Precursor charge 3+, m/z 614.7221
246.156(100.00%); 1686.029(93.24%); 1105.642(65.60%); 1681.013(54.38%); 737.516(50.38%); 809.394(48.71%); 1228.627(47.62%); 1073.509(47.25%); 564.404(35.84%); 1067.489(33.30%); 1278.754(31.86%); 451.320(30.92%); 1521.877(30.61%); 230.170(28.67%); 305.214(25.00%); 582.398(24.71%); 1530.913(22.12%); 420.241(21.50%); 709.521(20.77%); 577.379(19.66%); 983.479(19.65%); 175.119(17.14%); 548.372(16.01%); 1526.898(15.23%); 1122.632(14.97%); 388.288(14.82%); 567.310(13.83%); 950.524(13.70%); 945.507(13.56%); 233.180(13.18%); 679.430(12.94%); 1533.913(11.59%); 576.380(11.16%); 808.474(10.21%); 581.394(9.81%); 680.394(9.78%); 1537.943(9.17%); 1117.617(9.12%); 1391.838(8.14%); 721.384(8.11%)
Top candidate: (tmtpro)-K(tmtpro)PSLEDLK(tmtpro) (firm, 99%)
Formula: C65[13C]21H147N13[15N]6O23
Calculated monoisotopic mass: 1841.1444 Da
Error: +0.0 ppm
Matched intensity: 27%
Source protein: HECT-type E3 ubiquitin transferase (LOC103055317, A0A9F2R4T3)
Location: 67-74
Order not fixed by the main ion series: P2-L4
Ions assigned:
246.156(100.00%) = unassigned; 1686.029(93.24%) = unassigned; 1105.642(65.60%) = y7; 1681.013(54.38%) = unassigned; 737.516(50.38%) = b1; 809.394(48.71%) = unassigned; 1228.627(47.62%) = unassigned; 1073.509(47.25%) = unassigned; 564.404(35.84%) = y2; 1067.489(33.30%) = unassigned; 1278.754(31.86%) = b6; 451.320(30.92%) = y1; 1521.877(30.61%) = unassigned; 230.170(28.67%) = unassigned; 305.214(25.00%) = intact tag; 582.398(24.71%) = unassigned; 1530.913(22.12%) = unassigned; 420.241(21.50%) = unassigned; 709.521(20.77%) = a1; 577.379(19.66%) = unassigned; 983.479(19.65%) = unassigned; 175.119(17.14%) = unassigned; 548.372(16.01%) = unassigned; 1526.898(15.23%) = unassigned; 1122.632(14.97%) = unassigned; 388.288(14.82%) = unassigned; 567.310(13.83%) = unassigned; 950.524(13.70%) = unassigned; 945.507(13.56%) = unassigned; 233.180(13.18%) = unassigned; 679.430(12.94%) = y3; 1533.913(11.59%) = unassigned; 576.380(11.16%) = unassigned; 808.474(10.21%) = y4; 581.394(9.81%) = unassigned; 680.394(9.78%) = unassigned; 1537.943(9.17%) = unassigned; 1117.617(9.12%) = unassigned; 1391.838(8.14%) = b7; 721.384(8.11%) = unassigned

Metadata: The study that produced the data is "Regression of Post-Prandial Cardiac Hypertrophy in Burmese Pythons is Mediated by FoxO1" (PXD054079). The sample was prepared from Python bivittatus. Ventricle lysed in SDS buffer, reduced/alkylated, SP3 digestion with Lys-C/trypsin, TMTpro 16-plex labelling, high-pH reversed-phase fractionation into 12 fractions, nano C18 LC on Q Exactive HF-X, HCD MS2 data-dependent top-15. Enzymatic digestion was performed using trypsin. The mass spectrometer used for acquisition was Q Exactive HF-X. The peak lists were processed by MaxQuant, which moves fragments of known charge to their 1+ m/z.